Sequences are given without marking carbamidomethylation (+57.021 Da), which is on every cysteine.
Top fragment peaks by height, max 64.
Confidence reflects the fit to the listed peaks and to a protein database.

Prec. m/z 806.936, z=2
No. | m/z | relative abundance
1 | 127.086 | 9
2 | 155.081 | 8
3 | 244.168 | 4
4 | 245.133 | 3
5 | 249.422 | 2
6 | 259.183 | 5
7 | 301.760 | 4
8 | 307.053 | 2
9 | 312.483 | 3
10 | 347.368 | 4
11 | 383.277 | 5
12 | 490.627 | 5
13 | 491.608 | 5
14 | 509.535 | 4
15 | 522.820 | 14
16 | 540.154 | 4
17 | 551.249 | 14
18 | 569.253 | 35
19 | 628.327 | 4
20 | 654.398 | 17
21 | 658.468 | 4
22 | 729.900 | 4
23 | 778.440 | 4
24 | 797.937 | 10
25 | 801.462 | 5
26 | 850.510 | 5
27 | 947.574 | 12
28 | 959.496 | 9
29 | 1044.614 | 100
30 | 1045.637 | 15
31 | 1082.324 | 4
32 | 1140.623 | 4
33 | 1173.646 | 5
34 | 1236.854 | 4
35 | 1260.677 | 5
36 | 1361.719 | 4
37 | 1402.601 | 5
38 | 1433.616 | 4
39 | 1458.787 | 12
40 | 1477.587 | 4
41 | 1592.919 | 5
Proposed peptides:
  GPPTSEPPPVPANKPK, probability 0.99
PTMs: none
Monoisotopic mass: 1611.8621 Da
Share of listed intensity explained: 72%
Bonds covered: 10 of 15
Neutral mass: 1611.857 Da
Order taken from the database: P9-V10, P11-K14, P15-K16
Identified fragments: {"244.168": "y2", "654.398": "y6", "850.510": "y8", "947.574": "y9", "1044.614": "y10", "522.820": "y10²⁺", "1173.646": "y11", "1260.677": "y12", "1361.719": "y13", "1458.787": "y14", "729.900": "y14²⁺", "778.440": "y15²⁺", "155.081": "b2", "569.253": "b6", "959.496": "b10", "551.249": "b6-H2O", "127.086": "a2", "797.937": "precursor-H2O²⁺"}

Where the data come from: Sample conditions: run type: standard. Fragmentation: HCD. Source: synthetic peptides.